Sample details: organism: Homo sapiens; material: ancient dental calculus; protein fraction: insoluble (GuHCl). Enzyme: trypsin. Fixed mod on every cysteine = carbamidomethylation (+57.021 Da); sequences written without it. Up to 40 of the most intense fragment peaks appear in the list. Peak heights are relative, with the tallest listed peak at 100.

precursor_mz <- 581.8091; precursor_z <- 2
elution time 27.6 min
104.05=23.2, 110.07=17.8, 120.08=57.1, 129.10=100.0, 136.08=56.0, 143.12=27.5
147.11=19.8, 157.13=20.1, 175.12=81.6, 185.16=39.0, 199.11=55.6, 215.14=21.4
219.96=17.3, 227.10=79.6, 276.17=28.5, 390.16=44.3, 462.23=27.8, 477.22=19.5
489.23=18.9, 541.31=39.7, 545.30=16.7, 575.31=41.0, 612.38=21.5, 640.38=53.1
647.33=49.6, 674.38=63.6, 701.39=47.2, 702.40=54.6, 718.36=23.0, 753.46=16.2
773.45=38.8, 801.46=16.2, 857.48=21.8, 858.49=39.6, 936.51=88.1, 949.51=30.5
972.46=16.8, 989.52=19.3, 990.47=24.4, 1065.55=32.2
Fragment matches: 175.12 is y1 +R | 276.17 is y2 +T | 462.23 is y4 +GE | 575.31 is y5 +L | 674.38 is y6 +V | 773.45 is y7 +V | 936.51 is y8 +Y | 1065.55 is y9 +E | 227.10 is b2 +PE | 390.16 is b3 +Y | 489.23 is b4 +V | 199.11 is a2 | 136.08 is imm. Y
Sequence: PEYVVLGETR
Reliability: 99%
Formula: C52H83N13O17; Calculated mass: 1161.6030 Da; Precursor error: +0.6 ppm; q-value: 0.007; Neutral mass: 1161.604 Da; Cleavage: one end was not made by the enzyme; Residues whose order the peaks leave open: G7-E8